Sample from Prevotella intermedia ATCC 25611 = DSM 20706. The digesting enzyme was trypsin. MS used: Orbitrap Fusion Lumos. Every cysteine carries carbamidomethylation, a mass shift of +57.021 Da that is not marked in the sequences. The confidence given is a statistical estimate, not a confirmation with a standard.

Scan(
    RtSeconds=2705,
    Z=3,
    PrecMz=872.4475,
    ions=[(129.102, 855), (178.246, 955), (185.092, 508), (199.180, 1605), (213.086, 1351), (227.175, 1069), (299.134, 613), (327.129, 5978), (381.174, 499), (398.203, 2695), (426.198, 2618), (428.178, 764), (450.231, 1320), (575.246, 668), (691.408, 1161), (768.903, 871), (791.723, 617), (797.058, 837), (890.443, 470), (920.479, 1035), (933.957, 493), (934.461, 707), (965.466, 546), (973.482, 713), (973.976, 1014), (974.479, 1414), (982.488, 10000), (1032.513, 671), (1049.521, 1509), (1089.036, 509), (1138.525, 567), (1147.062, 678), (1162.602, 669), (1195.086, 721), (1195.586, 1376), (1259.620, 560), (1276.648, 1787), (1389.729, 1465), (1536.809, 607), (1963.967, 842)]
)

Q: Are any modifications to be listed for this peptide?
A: No, there is none to report.

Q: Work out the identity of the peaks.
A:
982.488,y17++
327.129,int(PDN)
398.203,int(NVPS)
426.198,int(PDNV)
1276.648,y11
199.180,a2
1049.521,y9
1389.729,y12
974.479,y17-NH3++ isotope
1195.586,y21++ isotope
213.086,int(PD)
450.231,y4
691.408,y6
227.175,b2
920.479,y8
973.976,y17-NH3++
768.903,y13++
1963.967,y17
797.058,y21+++
428.178,int(PSNE)
1195.086,y21++
973.482,y17-H2O++
934.461,y16++ isotope
1162.602,y10
575.246,int(PSNEF)
299.134,int(PSN)
1536.809,y13
1259.620,y11-NH3
1089.036,y19++
185.092,int(PS)
933.957,y16++
890.443,y15++

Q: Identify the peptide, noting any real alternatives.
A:
1) ILPDNVPSNEFLNLENDKISTSR, probability 99%